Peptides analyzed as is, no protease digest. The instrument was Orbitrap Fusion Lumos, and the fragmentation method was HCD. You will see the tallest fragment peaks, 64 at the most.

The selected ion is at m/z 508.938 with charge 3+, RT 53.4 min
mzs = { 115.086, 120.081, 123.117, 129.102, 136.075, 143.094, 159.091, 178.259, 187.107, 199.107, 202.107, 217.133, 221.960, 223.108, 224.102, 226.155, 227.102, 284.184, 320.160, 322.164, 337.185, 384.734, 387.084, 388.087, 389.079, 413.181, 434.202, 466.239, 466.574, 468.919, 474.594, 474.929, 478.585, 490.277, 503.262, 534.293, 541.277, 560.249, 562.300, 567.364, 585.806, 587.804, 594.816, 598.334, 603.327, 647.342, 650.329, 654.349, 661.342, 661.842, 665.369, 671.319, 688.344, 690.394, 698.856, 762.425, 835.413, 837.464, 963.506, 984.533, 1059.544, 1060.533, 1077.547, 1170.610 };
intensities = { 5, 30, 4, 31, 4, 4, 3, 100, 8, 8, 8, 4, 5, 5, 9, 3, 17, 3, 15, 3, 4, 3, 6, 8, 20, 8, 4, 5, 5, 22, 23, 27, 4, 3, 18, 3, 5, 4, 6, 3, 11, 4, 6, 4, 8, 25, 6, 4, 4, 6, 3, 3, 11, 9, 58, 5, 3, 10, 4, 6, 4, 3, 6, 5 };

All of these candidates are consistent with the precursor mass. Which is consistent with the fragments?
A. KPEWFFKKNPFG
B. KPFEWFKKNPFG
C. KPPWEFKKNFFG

Choice A (KPEWFFKKNPFG).

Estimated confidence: 0.99
Fragment matches:
223.108 → y2
320.160 → y3
434.202 → y4
562.300 → y5
690.394 → y6
837.464 → y7
984.533 → y8
1170.610 → y9
585.806 → y9^2
650.329 → y10^2
698.856 → y11^2
466.239 → y11^3
226.155 → b2
541.277 → b4
688.344 → b5
835.413 → b6
963.506 → b7
603.327 → b9^2
337.185 → b3-H2O
671.319 → b5-NH3
594.816 → b9-NH3^2
503.262 → precursor-NH3^3
413.181 → PEW internal
560.249 → PEWF internal
120.081 → immonium F
159.091 → immonium W
466.574 → y11^3 M+1